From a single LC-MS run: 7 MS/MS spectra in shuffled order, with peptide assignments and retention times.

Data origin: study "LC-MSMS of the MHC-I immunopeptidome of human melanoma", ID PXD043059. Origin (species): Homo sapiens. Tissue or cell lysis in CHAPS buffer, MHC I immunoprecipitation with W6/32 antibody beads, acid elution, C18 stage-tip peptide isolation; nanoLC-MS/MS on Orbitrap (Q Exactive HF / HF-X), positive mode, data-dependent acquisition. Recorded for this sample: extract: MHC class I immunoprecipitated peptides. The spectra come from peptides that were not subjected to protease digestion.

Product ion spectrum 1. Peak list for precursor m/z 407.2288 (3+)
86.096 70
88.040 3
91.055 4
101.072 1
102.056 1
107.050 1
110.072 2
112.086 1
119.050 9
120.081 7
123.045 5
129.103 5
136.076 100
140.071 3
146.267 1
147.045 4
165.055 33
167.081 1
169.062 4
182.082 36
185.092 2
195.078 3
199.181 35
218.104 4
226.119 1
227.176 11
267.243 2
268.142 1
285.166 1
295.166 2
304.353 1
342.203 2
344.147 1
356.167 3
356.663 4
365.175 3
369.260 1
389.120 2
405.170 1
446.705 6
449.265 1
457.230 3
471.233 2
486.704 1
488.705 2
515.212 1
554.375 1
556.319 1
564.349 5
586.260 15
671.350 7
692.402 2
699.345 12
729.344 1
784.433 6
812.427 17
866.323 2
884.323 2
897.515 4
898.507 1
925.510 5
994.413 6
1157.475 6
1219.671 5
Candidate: LLDDAQRLLY, 99%
Fragment matches:
y(1): 182.08
y(2): 295.17
y(4): 564.35
b(2): 227.18
b(3): 342.20
b(4): 457.23
b(7): 812.43
b(8): 925.51
a(2): 199.18
a(7): 784.43
a(8): 897.52
p: 1219.67
QR internal: 285.17
LDD internal: 344.15
DAQR internal: 471.23
Imm-L/I: 86.10
Imm-D: 88.04
Imm-Q: 101.07
Imm-R-NH3: 112.09
Imm-Y: 136.08
RT (min): 81.7

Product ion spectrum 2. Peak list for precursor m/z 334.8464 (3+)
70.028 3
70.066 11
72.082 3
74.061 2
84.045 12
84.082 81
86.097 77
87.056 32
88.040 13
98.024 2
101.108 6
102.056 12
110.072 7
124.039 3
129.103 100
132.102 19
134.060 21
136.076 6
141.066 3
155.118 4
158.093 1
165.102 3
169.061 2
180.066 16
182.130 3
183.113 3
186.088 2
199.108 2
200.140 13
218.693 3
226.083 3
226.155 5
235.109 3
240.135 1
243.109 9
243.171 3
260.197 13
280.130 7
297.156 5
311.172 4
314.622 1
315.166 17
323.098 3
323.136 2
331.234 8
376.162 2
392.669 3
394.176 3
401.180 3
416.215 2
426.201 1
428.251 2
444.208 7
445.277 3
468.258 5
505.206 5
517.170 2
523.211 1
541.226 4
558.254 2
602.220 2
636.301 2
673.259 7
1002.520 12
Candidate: KADENNAKL, 99%
Fragment matches:
y(1): 132.10
y(2): 260.20
y(3): 331.23
y(4): 445.28
b(2): 200.14
b(3): 315.17
b(4): 444.21
b(5): 558.25
y(2)-NH3: 243.17
y(4)-NH3: 428.25
b(2)-H2O: 182.13
b(2)-NH3: 183.11
b(3)-H2O: 297.16
b(4)-H2O: 426.20
b(5)-NH3: 541.23
a(1): 101.11
a(4): 416.22
p: 1002.52
Imm-E-H2O: 84.05
Imm-K-NH3: 84.08
Imm-L/I: 86.10
Imm-N: 87.06
Imm-D: 88.04
Imm-E: 102.06
RT (min): 18.2

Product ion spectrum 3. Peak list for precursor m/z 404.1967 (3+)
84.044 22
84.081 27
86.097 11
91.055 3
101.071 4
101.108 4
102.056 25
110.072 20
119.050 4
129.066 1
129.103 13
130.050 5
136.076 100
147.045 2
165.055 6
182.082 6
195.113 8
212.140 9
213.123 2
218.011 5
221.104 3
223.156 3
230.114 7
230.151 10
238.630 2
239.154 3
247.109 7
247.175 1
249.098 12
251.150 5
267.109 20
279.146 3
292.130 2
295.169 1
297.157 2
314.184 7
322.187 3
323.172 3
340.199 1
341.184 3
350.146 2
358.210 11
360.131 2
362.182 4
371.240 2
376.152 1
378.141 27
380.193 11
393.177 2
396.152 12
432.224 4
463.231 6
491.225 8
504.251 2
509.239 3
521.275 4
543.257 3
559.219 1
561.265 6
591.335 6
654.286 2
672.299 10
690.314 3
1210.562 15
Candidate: KTQYEEHIY, 99%
Fragment matches:
y(1): 182.08
y(2): 295.17
y(3): 432.22
y(4): 561.27
y(5): 690.31
y(7) 2+: 491.23
b(2): 230.15
b(3): 358.21
b(4): 521.28
y(4)-H2O: 543.26
y(5)-H2O: 672.30
b(2)-H2O: 212.14
b(2)-NH3: 213.12
b(3)-H2O: 340.20
b(3)-NH3: 341.18
b(4)-NH3: 504.25
a(1): 101.11
HI-CO internal: 223.16
TQ internal: 230.11
EH-H2O internal: 249.10
HI internal: 251.15
EH internal: 267.11
QY internal: 292.13
EHI-H2O internal: 362.18
EEH-H2O internal: 378.14
EHI internal: 380.19
TQY internal: 393.18
EEH internal: 396.15
EEHI internal: 509.24
YEEH internal: 559.22
Imm-E-H2O: 84.04
Imm-K-NH3: 84.08
Imm-L/I: 86.10
Imm-Q: 101.07
Imm-E: 102.06
Imm-H: 110.07
Imm-Y: 136.08
RT (min): 38.6

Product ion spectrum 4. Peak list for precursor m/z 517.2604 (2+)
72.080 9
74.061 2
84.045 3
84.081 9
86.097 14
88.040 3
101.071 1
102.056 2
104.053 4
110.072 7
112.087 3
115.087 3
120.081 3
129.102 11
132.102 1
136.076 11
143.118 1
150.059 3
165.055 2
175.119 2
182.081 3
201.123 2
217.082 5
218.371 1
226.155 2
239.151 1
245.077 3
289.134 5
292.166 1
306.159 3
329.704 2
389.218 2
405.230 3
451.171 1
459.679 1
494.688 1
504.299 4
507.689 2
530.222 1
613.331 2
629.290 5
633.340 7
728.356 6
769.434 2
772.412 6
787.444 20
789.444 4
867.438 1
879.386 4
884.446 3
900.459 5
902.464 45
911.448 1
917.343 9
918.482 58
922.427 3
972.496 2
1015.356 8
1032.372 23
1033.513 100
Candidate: DEREVVRM, 99%
Fragment matches:
y(1): 150.06
y(2): 306.16
y(3): 405.23
y(4): 504.30
y(5): 633.34
y(6): 789.44
y(7): 918.48
b(2): 245.08
b(4): 530.22
b(5): 629.29
b(6): 728.36
y(2)-NH3: 289.13
y(6)-NH3: 772.41
b(7)-NH3: 867.44
a(1): 88.04
a(2): 217.08
p: 1033.51
Imm-V: 72.08
Imm-E-H2O: 84.05
Imm-E: 102.06
Imm-M: 104.05
Imm-R-NH3: 112.09
RT (min): 41.6

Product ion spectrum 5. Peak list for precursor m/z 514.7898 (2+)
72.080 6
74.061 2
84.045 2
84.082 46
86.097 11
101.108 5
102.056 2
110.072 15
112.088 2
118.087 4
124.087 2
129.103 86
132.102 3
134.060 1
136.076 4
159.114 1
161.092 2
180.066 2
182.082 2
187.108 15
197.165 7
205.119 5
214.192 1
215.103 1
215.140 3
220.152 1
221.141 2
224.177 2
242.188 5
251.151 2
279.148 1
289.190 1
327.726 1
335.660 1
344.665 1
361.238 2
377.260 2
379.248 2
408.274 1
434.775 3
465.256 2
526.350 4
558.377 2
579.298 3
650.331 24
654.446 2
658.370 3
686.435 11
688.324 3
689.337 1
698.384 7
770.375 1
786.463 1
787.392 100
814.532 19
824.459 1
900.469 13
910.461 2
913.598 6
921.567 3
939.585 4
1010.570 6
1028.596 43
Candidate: KIHARSMSV, 99%
Fragment matches:
y(1): 118.09
y(2): 205.12
y(5): 579.30
y(6): 650.33
y(7): 787.39
y(8): 900.47
b(2): 242.19
b(3): 379.25
b(7): 824.46
y(2)-H2O: 187.11
y(7)-NH3: 770.38
b(2)-H2O: 224.18
b(3)-H2O: 361.24
a(1): 101.11
a(2): 214.19
IH internal: 251.15
Imm-V: 72.08
Imm-K-NH3: 84.08
Imm-L/I: 86.10
Imm-H: 110.07
Imm-R-NH3: 112.09
RT (min): 24.9

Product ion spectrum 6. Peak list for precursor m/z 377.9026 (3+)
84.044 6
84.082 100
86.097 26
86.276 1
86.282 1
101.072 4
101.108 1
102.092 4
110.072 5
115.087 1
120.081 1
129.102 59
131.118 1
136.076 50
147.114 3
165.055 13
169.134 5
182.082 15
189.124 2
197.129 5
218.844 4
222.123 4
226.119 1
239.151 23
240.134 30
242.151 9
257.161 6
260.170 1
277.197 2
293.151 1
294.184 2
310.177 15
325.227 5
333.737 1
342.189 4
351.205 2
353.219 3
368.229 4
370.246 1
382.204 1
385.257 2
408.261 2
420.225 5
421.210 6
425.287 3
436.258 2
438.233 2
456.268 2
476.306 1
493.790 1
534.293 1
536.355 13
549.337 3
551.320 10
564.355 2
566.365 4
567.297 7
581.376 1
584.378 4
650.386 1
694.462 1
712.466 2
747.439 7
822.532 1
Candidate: KQKPVLQKY, 99%
Fragment matches:
y(1): 182.08
y(2): 310.18
y(3): 438.23
y(4): 551.32
y(5): 650.39
y(6): 747.44
b(2): 257.16
b(3): 385.26
b(5): 581.38
b(6): 694.46
y(2)-NH3: 293.15
y(3)-H2O: 420.23
y(3)-NH3: 421.21
y(4)-NH3: 534.29
y(8)-NH3 2+: 493.79
b(2)-H2O: 239.15
b(2)-NH3: 240.13
b(2)-H2O 2+: 120.08
b(3)-NH3: 368.23
b(5)-NH3: 564.36
a(1): 101.11
PV-CO internal: 169.13
PV internal: 197.13
LQ internal: 242.15
KPV internal: 325.23
LQK internal: 370.25
PVLQK internal: 566.37
Imm-Q-NH3: 84.04
Imm-K-NH3: 84.08
Imm-L/I: 86.10
Imm-Q: 101.07
Imm-Y: 136.08
RT (min): 24.6

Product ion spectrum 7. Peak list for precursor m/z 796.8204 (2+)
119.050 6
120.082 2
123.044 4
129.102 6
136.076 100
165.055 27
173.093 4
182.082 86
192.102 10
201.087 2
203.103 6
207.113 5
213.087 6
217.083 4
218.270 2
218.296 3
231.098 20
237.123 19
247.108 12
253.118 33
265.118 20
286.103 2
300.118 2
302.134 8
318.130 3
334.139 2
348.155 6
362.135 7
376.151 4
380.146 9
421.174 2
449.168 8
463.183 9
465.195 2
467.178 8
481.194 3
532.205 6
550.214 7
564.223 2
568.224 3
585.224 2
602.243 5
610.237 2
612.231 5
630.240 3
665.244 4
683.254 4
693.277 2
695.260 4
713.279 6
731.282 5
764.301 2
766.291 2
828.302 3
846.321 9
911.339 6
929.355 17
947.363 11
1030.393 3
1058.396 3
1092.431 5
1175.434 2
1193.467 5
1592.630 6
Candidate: YTDSYTDTYTEAY, 99%
Fragment matches:
y(1): 182.08
y(2): 253.12
b(2): 265.12
b(3): 380.15
b(4): 467.18
b(5): 630.24
b(6): 731.28
b(7): 846.32
b(8): 947.36
y(4)-H2O: 465.20
b(2)-H2O: 247.11
b(3)-H2O: 362.14
b(4)-H2O: 449.17
b(5)-H2O: 612.23
b(6)-H2O: 713.28
b(7)-H2O: 828.30
b(8)-H2O: 929.36
b(10)-H2O: 1193.47
a(2): 237.12
a(5): 602.24
p: 1592.63
EA-CO internal: 173.09
EA internal: 201.09
TE-CO internal: 203.10
TE-H2O internal: 213.09
TD internal: 217.08
TE internal: 231.10
TDT-H2O internal: 300.12
TEA internal: 302.13
TDT internal: 318.13
YTDT internal: 481.19
Imm-Y: 136.08
RT (min): 64.0